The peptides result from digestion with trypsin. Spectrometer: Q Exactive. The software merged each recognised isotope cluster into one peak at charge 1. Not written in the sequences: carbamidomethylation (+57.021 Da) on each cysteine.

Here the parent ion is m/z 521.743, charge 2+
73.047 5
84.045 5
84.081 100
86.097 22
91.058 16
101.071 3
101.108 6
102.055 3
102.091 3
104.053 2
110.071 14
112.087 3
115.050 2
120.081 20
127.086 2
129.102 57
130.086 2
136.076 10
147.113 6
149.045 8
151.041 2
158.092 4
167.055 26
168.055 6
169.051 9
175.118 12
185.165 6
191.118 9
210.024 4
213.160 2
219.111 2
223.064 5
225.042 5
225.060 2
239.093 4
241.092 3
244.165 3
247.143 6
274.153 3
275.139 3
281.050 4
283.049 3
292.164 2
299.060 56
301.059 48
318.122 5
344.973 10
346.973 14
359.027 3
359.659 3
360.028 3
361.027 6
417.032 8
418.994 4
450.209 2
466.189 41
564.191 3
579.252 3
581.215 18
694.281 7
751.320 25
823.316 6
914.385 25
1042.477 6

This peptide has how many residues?
Its length is 8 residues.

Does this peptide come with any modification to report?
Yes, as follows: deamidation on N5.

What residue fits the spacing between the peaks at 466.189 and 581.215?
The gap is 115.026, which matches asparagine (N) with deamidation, residue mass 115.027.

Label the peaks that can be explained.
[(84.08, "Imm-K-NH3"), (86.10, "Imm-L/I"), (101.11, "a1+"), (104.05, "Imm-M"), (112.09, "Imm-R-NH3"), (136.08, "Imm-Y"), (158.09, "y1-NH3+"), (175.12, "y1+"), (274.15, "b2-H2O+"), (275.14, "b2-NH3+"), (292.16, "b2+"), (318.12, "y2-NH3+"), (466.19, "y3+"), (564.19, "y4-NH3+"), (581.22, "y4+"), (751.32, "y6+"), (914.39, "y7+"), (1042.48, "prec+")]

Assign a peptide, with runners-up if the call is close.
KYGLN[Deamidated]MCR
ID confidence: confident
Runners-up: nothing close

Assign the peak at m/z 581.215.
m/z 581.215 is due to y4+, that is, the last 4 residues (NMCR), charge 1+.